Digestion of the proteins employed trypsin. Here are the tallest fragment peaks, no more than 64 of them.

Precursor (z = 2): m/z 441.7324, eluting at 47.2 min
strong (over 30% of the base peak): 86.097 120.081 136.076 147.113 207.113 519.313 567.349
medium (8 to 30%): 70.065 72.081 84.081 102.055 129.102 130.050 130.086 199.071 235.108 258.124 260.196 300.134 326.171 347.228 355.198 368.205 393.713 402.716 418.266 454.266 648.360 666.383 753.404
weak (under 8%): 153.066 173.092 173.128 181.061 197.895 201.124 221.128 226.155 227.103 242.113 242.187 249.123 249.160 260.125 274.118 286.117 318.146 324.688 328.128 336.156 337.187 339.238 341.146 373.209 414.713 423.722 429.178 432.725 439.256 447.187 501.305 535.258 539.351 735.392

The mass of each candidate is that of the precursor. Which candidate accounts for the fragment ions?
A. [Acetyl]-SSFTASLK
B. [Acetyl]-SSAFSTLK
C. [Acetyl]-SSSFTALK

Chosen: A ([Acetyl]-SSFTASLK). Matches among the b and y ions: 8 for A, 5 for B and 5 for C.

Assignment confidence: secure
Assignments:
84.081	immonium K-NH3
86.097	immonium L/I
102.055	a1+
120.081	immonium F
129.102	y1-H2O+
130.050	b1+
130.086	y1-NH3+
147.113	y1+
173.092	internal-TA
199.071	b2-H2O+
201.124	y4-NH3++
207.113	internal-SF-CO
221.128	internal-FT-CO
235.108	internal-SF
242.113	internal-TAS-H2O
242.187	y2-H2O+
249.123	internal-FT
260.125	internal-TAS
260.196	y2+
324.688	y6-H2O++
336.156	a3+
347.228	y3+
368.205	y7-H2O++
373.209	internal-TASL
418.266	y4+
432.725	precursor-H2O++
447.187	b4-H2O+
501.305	y5-H2O+
519.313	y5+
666.383	y6+
753.404	y7+